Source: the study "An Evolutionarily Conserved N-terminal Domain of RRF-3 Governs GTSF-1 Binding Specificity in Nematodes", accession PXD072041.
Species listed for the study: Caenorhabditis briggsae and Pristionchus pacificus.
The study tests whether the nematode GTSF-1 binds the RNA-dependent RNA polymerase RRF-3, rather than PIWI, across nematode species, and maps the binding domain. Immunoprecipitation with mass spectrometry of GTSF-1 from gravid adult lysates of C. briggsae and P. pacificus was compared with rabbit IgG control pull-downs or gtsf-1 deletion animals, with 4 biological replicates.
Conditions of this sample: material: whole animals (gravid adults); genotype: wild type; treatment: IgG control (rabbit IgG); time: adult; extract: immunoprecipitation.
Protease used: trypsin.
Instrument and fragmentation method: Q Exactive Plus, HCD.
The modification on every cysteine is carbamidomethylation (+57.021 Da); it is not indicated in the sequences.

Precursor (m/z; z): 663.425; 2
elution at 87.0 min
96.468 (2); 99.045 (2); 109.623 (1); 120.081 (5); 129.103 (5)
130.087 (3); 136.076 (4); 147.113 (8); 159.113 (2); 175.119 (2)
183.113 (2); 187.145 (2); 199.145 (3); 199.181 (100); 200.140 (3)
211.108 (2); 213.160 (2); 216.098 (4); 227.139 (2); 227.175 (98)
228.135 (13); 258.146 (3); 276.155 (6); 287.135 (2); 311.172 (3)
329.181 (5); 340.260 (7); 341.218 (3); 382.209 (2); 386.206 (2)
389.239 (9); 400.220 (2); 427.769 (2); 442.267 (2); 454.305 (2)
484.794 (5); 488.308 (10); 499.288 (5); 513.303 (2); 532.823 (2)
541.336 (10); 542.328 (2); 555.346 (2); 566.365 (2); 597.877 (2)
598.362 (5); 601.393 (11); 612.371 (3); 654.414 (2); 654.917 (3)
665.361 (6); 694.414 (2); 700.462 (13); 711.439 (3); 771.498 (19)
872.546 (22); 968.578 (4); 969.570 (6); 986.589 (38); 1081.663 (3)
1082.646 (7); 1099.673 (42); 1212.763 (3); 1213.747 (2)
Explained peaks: [(147.113, "y1"), (276.155, "y2"), (389.239, "y3"), (488.308, "y4"), (601.393, "y5"), (700.462, "y6"), (771.498, "y7"), (872.546, "y8"), (986.589, "y9"), (1099.673, "y10"), (1212.763, "y11"), (227.175, "b2"), (340.260, "b3"), (454.305, "b4"), (555.346, "b5"), (129.103, "y1-H2O"), (130.087, "y1-NH3"), (258.146, "y2-H2O"), (427.769, "y8-H2O++"), (968.578, "y9-H2O"), (969.570, "y9-NH3"), (484.794, "y9-H2O++"), (1081.663, "y10-H2O"), (1082.646, "y10-NH3"), (541.336, "y10-H2O++"), (597.877, "y11-H2O++"), (199.181, "a2"), (654.414, "parent-H2O++"), (654.917, "parent-NH3++"), (200.140, "int LN-CO"), (213.160, "int VI"), (216.098, "int NT"), (228.135, "int LN"), (287.135, "int NTA"), (311.172, "int LNT-H2O"), (329.181, "int LNT"), (341.218, "int LLN"), (386.206, "int NTAV"), (400.220, "int LNTA"), (442.267, "int LLNT")]
Best hit: LLLNTAVIVLEK
Probability correct: 0.99
Lower-ranked matches: none in contention
Monoisotopic mass: 1324.8330 Da
Cleavages seen: 11 of 11
Species: Pristionchus pacificus